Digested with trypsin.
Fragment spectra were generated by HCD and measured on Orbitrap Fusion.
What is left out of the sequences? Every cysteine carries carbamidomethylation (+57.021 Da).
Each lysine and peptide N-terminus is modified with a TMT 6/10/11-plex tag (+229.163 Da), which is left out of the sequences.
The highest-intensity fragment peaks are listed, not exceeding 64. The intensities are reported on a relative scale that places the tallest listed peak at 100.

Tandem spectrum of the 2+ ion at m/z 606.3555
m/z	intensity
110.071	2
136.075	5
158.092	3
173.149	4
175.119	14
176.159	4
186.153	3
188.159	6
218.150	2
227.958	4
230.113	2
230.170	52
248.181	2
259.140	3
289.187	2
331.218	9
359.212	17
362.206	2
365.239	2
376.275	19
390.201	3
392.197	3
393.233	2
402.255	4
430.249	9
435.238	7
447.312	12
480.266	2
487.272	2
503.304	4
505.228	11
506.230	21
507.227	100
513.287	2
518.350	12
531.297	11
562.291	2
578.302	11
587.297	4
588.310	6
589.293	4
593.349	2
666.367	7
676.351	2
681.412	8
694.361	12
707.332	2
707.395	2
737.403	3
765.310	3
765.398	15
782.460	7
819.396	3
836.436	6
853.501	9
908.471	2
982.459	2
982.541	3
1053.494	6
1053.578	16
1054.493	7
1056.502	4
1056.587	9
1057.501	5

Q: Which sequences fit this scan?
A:
#1 EATYAAK, high

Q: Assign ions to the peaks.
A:
y1 +K: 376.275
y2 +A: 447.312
y3 +A: 518.350
y4 +Y: 681.412
y5 +T: 782.460
y6 +A: 853.501
b1 +E: 359.212
b2 +A: 430.249
b3 +T: 531.297
b4 +Y: 694.361
b5 +A: 765.398
b6 +A: 836.436
b3-H2O: 513.287
b4-H2O: 676.351
a1: 331.218
a2: 402.255
a3: 503.304
a4: 666.367
a5: 737.403
Y immonium: 136.075
intact tag: 230.170

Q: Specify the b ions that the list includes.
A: b1, b2, b3, b4, b5 and b6.

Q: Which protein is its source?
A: Mitochondrial ribonuclease P protein 1 homolog (rswl, Q7JUX9), residues 207 to 213.

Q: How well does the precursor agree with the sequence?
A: m/z calculated: 606.3554. Resulting error: +0.1 ppm.